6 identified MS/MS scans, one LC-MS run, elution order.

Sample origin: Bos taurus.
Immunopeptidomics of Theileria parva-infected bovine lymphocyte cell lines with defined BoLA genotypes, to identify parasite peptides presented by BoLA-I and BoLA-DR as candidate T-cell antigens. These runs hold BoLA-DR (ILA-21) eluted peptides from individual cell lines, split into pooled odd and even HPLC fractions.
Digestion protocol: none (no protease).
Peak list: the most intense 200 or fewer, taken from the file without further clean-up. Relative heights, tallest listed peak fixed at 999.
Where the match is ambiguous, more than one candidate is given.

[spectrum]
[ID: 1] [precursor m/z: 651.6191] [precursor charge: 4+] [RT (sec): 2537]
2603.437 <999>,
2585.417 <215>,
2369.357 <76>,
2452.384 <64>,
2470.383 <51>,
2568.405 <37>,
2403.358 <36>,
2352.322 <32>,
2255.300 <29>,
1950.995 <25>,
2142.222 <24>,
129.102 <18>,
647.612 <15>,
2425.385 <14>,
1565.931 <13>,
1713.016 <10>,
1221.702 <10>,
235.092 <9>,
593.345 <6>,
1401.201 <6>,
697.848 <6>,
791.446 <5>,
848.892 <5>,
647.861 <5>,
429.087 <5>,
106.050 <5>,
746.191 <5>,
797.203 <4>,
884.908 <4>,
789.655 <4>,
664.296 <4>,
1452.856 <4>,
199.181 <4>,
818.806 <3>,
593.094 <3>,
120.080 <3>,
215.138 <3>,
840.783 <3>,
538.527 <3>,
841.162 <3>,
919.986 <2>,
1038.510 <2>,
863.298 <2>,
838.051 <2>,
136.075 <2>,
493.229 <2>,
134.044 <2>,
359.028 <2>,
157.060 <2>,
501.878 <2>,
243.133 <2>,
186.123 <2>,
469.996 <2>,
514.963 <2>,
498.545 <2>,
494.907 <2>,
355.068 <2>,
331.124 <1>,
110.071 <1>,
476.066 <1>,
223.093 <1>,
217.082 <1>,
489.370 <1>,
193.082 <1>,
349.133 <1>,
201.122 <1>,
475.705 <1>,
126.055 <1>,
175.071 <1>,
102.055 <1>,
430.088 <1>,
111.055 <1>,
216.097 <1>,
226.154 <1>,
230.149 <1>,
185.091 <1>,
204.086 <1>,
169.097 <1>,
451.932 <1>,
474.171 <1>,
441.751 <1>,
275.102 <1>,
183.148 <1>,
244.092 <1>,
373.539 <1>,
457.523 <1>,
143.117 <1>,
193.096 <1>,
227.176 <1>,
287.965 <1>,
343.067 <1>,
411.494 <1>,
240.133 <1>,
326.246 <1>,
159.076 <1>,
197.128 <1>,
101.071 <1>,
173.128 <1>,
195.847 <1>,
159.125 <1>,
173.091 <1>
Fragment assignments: p (2603.437); b20 (2369.357); b21-18 (2452.384); b21 (2470.383); y20 (2403.358); b20-17 (2352.322); b19 (2255.300); b18 (2142.222); b13 (1565.931); b14 (1713.016); y2 (235.092); b12 (1452.856); imm. F (120.080); y9 (1038.510); y1 (134.044); y3-18 (331.124); y2-18 (217.082); y3 (349.133); imm. E (102.055); b11^3+ (451.932); a2 (173.091)
Candidate: AEPRKSRRKLMVIFSKVDLNTD, high, 90%
Bond coverage: 9 of 21

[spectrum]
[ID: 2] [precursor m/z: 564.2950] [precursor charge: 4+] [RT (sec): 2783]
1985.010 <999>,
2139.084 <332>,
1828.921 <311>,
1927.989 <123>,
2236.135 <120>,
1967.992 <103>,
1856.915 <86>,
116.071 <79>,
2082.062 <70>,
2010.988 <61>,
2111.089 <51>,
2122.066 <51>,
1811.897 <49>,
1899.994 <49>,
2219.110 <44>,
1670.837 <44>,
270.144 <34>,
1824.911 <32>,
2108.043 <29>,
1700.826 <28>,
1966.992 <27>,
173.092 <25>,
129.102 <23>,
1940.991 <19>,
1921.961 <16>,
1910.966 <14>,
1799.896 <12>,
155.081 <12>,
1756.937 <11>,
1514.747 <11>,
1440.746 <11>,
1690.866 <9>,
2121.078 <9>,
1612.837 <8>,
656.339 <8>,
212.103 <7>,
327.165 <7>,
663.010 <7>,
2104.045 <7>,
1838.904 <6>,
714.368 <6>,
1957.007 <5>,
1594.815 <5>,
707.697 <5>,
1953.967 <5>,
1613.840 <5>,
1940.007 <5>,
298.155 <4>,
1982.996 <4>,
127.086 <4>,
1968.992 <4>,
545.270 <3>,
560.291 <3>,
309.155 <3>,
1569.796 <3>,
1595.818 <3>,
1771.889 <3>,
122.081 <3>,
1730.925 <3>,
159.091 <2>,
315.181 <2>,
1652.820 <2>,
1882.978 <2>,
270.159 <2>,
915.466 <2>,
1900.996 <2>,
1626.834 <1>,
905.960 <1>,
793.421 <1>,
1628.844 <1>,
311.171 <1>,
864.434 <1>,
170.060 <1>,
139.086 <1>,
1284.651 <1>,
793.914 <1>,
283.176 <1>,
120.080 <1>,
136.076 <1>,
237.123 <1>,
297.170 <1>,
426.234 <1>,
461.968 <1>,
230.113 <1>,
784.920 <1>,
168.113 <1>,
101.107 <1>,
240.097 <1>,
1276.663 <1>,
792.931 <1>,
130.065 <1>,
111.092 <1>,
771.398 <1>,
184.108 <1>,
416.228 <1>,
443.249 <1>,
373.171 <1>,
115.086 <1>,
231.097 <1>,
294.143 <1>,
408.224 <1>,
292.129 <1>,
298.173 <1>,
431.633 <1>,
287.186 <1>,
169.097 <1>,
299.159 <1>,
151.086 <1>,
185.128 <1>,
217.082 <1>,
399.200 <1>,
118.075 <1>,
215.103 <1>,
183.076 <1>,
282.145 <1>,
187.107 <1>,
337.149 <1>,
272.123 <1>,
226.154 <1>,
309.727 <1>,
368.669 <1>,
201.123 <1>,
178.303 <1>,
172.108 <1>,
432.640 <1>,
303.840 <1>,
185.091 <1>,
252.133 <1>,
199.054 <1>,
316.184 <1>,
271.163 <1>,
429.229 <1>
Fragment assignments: b16 (1985.010); b18 (2139.084); b14 (1828.921); b15 (1927.989); b16-17 (1967.992); y1 (116.071); b17 (2082.062); a18 (2111.089); b18-17 (2122.066); b14-17 (1811.897); a15 (1899.994); y3 (270.144); y18-18 (2108.043); b16-18 (1966.992); y2 (173.092); y17-18 (1921.961); b15-17 (1910.966); y2-18 (155.081); b18-18 (2121.078); b12 (1612.837); internal GPG (212.103); y4 (327.165); a16 (1957.007); b12 M+1 (1613.840); b2-17 (298.155); b16-17 M+1 (1968.992); b4 (545.270); y4-18 (309.155); imm. W (159.091); b2 (315.181); a15 M+1 (1900.996); b14-18^2+ (905.960); internal VGPG (311.171); b6 (864.434); imm. Y (136.076); b2-18 (297.170); y5 (426.234); a1 (101.107); b3 (416.228); internal TDVG (373.171); internal TE (231.097); a2 (287.186); b2-17 M+1 (299.159); internal TD (217.082); b3-17 (399.200); internal DV (215.103); internal DV-28 (187.107); internal DVG (272.123); y3-18 (252.133); b2 M+1 (316.184)
Candidate: KWTEYRVWVRAHTDVGPGP, high, 90%
Bond coverage: 10 of 18

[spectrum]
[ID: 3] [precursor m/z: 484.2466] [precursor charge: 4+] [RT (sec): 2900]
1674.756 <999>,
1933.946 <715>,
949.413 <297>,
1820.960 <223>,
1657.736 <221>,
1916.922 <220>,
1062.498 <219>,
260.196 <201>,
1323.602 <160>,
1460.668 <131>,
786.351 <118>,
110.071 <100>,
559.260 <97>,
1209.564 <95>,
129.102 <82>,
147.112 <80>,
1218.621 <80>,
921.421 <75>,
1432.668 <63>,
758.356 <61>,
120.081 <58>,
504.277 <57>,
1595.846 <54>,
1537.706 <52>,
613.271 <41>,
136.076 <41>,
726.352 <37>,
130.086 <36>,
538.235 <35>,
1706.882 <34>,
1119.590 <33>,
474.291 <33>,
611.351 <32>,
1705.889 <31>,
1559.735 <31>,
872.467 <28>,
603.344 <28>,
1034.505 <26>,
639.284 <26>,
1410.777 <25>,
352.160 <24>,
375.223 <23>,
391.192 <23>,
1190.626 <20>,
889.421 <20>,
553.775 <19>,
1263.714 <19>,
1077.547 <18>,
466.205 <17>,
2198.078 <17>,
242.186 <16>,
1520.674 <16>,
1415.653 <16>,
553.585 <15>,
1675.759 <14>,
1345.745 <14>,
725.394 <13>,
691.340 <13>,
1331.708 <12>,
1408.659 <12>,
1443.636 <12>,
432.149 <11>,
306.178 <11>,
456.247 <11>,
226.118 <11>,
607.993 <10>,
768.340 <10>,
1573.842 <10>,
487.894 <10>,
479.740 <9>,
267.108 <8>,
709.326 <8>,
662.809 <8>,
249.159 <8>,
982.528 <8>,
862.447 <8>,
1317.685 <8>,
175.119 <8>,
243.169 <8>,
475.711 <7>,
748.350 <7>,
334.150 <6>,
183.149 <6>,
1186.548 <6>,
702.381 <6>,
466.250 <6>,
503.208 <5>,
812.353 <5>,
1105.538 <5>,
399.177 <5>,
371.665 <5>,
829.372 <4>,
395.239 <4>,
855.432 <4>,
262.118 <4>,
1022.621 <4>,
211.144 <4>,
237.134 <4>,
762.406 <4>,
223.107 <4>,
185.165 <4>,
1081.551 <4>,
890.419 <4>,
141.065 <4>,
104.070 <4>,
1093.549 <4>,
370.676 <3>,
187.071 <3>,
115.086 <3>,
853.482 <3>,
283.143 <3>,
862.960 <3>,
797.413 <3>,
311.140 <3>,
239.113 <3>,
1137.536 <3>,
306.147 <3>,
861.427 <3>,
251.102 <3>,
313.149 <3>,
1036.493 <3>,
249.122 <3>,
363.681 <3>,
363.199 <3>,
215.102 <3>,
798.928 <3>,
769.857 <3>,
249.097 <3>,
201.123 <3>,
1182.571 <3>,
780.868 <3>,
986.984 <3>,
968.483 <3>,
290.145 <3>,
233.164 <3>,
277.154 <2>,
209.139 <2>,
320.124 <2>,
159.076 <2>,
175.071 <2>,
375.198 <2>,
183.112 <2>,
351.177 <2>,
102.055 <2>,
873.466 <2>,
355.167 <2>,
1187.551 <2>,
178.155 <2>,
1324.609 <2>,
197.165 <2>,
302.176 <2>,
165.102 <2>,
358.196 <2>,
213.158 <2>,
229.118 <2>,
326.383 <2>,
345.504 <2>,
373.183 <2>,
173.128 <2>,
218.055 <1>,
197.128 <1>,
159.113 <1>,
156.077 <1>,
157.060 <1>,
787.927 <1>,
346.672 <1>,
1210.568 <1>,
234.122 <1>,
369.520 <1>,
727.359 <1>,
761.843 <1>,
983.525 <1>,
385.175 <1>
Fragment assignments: b13 (1674.756); p (1933.946); b7 (949.413); b13-17 (1657.736); b8 (1062.498); y2 (260.196); b10 (1323.602); b11 (1460.668); b6 (786.351); imm. H (110.071); b9 (1209.564); y1-18 (129.102); y1 (147.112); a7 (921.421); a11 (1432.668); a6 (758.356); imm. F (120.081); imm. Y (136.076); y1-17 (130.086); b4 (538.235); y4 (474.291); y5 (611.351); b12 (1559.735); y7 (872.467); a8 (1034.505); b5 (639.284); internal HVD (352.160); y3 (375.223); b7-18^2+ (466.205); y2-18 (242.186); b13 M+1 (1675.759); y6 (725.394); b11-17 (1443.636); y5^2+ (306.178); b6-18 (768.340); p-18^4+ (479.740); b2 (267.108); internal YI-28 (249.159); y2-17 (243.169); y11^3+ (466.250); internal FNH (399.177); b13-17^2+ (829.372); y7-17 (855.432); internal FN (262.118); internal HV (237.134); b5-18^2+ (311.140); a2 (239.113); internal TF (249.122); y6^2+ (363.199); internal VD (215.102); b2-18 (249.097); internal DI-28 (201.123); internal YI (277.154); internal HV-28 (209.139); internal NHV (351.177); imm. E (102.055); y7 M+1 (873.466); b10 M+1 (1324.609); y3-17 (358.196); internal DI (229.118); internal RDT (373.183); b9 M+1 (1210.568); internal FN-28 (234.122)
Candidate: HERDTFYIFNHVDIK, very high, 99%
Bond coverage: 12 of 14

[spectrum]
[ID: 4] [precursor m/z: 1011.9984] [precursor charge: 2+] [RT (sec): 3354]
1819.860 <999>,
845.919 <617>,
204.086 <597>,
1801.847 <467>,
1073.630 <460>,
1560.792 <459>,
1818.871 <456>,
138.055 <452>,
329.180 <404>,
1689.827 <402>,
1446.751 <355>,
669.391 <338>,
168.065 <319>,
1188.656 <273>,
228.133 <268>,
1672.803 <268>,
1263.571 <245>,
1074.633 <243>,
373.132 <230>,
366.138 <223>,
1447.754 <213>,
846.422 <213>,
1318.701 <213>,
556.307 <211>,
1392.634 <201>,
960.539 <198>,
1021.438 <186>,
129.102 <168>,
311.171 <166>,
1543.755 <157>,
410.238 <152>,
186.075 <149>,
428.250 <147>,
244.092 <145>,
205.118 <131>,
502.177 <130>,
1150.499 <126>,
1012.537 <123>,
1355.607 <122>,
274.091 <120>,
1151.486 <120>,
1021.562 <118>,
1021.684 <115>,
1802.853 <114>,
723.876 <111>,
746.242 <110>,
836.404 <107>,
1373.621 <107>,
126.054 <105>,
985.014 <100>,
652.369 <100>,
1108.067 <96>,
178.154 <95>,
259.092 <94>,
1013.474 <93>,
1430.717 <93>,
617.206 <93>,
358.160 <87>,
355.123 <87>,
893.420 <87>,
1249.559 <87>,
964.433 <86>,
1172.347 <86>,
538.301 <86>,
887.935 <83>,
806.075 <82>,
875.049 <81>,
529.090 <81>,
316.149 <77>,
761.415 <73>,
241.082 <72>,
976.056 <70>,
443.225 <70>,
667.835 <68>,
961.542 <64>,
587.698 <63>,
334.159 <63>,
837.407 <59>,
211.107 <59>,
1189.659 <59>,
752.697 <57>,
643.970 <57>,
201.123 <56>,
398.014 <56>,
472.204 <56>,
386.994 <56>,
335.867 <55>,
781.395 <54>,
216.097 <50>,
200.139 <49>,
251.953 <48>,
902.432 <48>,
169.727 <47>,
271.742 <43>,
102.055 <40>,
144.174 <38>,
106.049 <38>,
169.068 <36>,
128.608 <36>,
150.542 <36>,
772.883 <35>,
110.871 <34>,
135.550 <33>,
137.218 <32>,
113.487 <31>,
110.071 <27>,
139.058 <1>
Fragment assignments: b15-17 (1801.847); b9 (1073.630); b13 (1560.792); b15 (1818.871); b3 (329.180); b14 (1689.827); b12 (1446.751); b6 (669.391); b10 (1188.656); b2 (228.133); b14-17 (1672.803); b9 M+1 (1074.633); internal EEN (373.132); b12 M+1 (1447.754); b5 (556.307); b8 (960.539); b3-18 (311.171); b13-17 (1543.755); b4-18 (410.238); b4 (428.250); internal EN (244.092); y2 (205.118); internal EENE (502.177); b15-17 M+1 (1802.853); b12^2+ (723.876); b14-18^2+ (836.404); b6-17 (652.369); internal EE (259.092); internal LDE (358.160); internal EEN-18 (355.123); b5-18 (538.301); y3-18 (316.149); internal EE-18 (241.082); internal NTVQ (443.225); b8 M+1 (961.542); y3 (334.159); b2-17 (211.107); b10 M+1 (1189.659); internal TV (201.123); internal NEEV (472.204); internal NT (216.097); a2 (200.139); imm. E (102.055); y1 (106.049)
Candidate: LNTVQIKYLDEENEEVS, very high, 99%
Bond coverage: 13 of 16

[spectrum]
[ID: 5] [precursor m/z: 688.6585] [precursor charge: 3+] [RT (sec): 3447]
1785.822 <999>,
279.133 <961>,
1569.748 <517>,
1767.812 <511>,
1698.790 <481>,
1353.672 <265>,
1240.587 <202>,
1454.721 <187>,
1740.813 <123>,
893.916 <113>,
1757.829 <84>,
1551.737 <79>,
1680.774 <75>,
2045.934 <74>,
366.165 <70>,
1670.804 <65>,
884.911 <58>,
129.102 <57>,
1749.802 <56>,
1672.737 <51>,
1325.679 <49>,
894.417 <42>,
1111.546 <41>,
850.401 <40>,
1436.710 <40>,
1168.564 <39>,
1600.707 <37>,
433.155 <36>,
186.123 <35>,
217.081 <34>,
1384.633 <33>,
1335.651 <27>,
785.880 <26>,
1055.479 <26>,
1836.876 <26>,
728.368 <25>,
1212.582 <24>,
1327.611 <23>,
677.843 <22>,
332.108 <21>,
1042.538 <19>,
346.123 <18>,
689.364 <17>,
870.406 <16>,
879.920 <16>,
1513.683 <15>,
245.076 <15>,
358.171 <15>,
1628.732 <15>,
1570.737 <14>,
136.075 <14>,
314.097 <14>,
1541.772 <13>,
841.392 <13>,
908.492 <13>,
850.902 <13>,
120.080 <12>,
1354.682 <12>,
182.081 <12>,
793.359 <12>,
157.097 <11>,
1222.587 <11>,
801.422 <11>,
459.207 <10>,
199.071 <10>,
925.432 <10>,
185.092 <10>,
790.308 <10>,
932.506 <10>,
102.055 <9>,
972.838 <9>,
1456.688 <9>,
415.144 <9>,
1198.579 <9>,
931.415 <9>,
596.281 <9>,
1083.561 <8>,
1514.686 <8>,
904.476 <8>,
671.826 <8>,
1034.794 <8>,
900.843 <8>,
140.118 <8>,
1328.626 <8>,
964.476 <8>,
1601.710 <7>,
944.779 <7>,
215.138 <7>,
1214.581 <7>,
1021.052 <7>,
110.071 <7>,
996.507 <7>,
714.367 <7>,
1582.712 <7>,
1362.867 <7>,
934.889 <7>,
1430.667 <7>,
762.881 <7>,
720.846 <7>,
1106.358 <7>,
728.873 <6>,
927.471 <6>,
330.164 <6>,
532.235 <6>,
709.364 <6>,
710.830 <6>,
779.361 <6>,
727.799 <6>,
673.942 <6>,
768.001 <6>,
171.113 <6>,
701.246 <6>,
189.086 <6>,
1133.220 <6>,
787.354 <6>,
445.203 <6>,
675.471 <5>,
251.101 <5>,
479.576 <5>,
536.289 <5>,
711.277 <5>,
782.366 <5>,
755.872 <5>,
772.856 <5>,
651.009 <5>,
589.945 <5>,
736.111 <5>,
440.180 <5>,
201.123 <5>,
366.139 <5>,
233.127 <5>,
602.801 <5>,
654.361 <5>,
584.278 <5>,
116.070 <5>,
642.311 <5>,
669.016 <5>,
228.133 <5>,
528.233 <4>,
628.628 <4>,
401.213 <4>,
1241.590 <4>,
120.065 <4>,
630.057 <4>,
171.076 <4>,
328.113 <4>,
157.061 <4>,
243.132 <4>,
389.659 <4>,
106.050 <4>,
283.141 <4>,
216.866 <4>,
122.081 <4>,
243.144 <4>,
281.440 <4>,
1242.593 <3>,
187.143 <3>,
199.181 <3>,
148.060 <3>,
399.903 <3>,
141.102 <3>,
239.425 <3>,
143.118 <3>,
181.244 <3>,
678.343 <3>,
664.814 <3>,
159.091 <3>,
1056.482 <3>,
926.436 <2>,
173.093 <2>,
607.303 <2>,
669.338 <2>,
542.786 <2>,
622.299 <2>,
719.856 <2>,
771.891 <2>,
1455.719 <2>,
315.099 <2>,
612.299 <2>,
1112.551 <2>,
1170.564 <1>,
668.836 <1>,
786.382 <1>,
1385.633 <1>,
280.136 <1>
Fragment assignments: b16 (1785.822); y2 (279.133); b14 (1569.748); b16-18 (1767.812); b15 (1698.790); b12 (1353.672); b11 (1240.587); b13 (1454.721); a16 (1757.829); b14-18 (1551.737); b15-18 (1680.774); y3 (366.165); a15 (1670.804); a12 (1325.679); b10 (1111.546); b13-18 (1436.710); internal TDES (433.155); b2 (186.123); internal TD (217.081); internal DES (332.108); internal TDE (346.123); internal DE (245.076); b4 (358.171); imm. Y (136.075); internal DES-18 (314.097); b15-17^2+ (841.392); imm. F (120.080); b12 M+1 (1354.682); y1 (182.081); internal SP-28 (157.097); b11-18 (1222.587); b8 (801.422); internal EITD (459.207); internal TD-18 (199.071); internal SP (185.092); imm. E (102.055); y16-17^2+ (931.415); internal RYFE (596.281); a10 (1083.561); b9 (964.476); internal IT (215.138); internal ITD (330.164); b6 (532.235); internal TD-28 (189.086); b5 (445.203); y6 (711.277); internal YFE (440.180); internal SI (201.123); b8^2+ (401.213); b11 M+1 (1241.590); b4-17^2+ (171.076); internal TDE-18 (328.113); internal EI (243.132); b3 (243.144); b11 M+2 (1242.593); internal IT-28 (187.143); b13 M+1 (1455.719); internal DES-18 M+1 (315.099); b10 M+1 (1112.551); y2 M+1 (280.136)
Candidate: GKGDSSIRYFEITDESPY, very high, 99%
Bond coverage: 15 of 17

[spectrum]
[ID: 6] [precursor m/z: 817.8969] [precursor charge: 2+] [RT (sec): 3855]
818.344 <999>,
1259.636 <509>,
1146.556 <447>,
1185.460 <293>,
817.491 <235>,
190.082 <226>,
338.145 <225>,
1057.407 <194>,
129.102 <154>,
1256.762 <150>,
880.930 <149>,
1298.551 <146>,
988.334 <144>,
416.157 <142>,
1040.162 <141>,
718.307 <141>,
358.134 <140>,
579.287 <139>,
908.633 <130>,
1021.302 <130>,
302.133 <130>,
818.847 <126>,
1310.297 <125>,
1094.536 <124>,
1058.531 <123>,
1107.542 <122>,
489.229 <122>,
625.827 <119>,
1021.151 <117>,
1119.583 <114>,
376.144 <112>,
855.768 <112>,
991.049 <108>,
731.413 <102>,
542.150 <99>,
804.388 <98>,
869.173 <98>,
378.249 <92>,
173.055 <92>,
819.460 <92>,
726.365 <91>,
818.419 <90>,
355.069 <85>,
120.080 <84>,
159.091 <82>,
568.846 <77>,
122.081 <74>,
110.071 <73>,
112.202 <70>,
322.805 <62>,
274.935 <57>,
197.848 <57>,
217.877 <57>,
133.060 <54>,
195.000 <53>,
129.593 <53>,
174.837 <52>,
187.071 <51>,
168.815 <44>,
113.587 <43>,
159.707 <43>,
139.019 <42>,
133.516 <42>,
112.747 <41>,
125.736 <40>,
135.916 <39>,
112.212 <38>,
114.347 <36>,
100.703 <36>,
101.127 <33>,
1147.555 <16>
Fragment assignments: b10 (1259.636); b9 (1146.556); y2 (190.082); b3 (416.157); y4-18 (358.134); y5 (489.229); y4 (376.144); y2-17 (173.055); imm. F (120.080); imm. W (159.091); y1 (133.060); b9 M+1 (1147.555)
Candidate: WNDIKFQDVIGEGN, high, 90%
Bond coverage: 5 of 13